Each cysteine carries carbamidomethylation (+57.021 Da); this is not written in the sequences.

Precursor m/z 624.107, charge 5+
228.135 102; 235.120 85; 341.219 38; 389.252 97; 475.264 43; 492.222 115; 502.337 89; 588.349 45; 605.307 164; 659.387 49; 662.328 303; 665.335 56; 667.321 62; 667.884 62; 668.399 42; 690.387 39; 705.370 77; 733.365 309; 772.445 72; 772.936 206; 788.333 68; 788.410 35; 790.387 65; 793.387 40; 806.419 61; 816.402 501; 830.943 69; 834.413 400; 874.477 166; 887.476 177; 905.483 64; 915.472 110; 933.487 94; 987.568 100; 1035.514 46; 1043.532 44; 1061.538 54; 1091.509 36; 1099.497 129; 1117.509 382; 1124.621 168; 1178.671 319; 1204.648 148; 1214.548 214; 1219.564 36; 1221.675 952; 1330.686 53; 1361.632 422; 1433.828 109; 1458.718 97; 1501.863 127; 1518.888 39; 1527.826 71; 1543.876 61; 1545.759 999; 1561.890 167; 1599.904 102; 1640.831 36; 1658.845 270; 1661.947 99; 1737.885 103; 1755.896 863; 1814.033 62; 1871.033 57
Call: SNKPFHYQDPFPLSEDRTEYYLLTR
Reliability: high, 90%
Next best: nothing close
Molecular formula: C143H206N36O43
Matched intensity: 35%
From protein: Fumarate hydratase class I (HWQ14_17640, A0A7H8UI07)
Organism: Enterobacter cloacae
Order taken from the database: S1-D9, P10-F11, E15-Y21, L23-R25
Annotated peaks:
228.135 102 ?; 235.120 85 ?; 341.219 38 ?; 389.252 97 y(3); 475.264 43 ?; 492.222 115 ?; 502.337 89 y(4); 588.349 45 ?; 605.307 164 ?; 659.387 49 ?; 662.328 303 ?; 665.335 56 ?; 667.321 62 ?; 667.884 62 ?; 668.399 42 ?; 690.387 39 ?; 705.370 77 ?; 733.365 309 ?; 772.445 72 ?; 772.936 206 ?; 788.333 68 int PFHYQD; 788.410 35 ?; 790.387 65 ?; 793.387 40 ?; 806.419 61 ?; 816.402 501 ?; 830.943 69 ?; 834.413 400 ?; 874.477 166 ?; 887.476 177 ?; 905.483 64 ?; 915.472 110 ?; 933.487 94 ?; 987.568 100 ?; 1035.514 46 ?; 1043.532 44 ?; 1061.538 54 ?; 1091.509 36 ?; 1099.497 129 b(9)-H2O; 1117.509 382 b(9); 1124.621 168 ?; 1178.671 319 ?; 1204.648 148 ?; 1214.548 214 ?; 1219.564 36 ?; 1221.675 952 ?; 1330.686 53 ?; 1361.632 422 b(11); 1433.828 109 ?; 1458.718 97 y(11); 1501.863 127 ?; 1518.888 39 ?; 1527.826 71 ?; 1543.876 61 ?; 1545.759 999 y(12); 1561.890 167 ?; 1599.904 102 ?; 1640.831 36 y(13)-H2O; 1658.845 270 y(13); 1661.947 99 ?; 1737.885 103 y(14)-H2O; 1755.896 863 y(14); 1814.033 62 ?; 1871.033 57 ?

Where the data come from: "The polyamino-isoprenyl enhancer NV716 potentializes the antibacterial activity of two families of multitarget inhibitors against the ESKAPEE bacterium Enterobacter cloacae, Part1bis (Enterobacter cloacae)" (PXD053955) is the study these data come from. The sample was taken from Enterobacter cloacae. Sample details: strain: ATCC 23355; material: cell lysate; extract: streptavidin enrichment of click-labelled proteins. Digestion: trypsin. Which instrument? Q Exactive Plus. Fragment peaks have been charge-reduced to 1+ wherever their charge could be determined.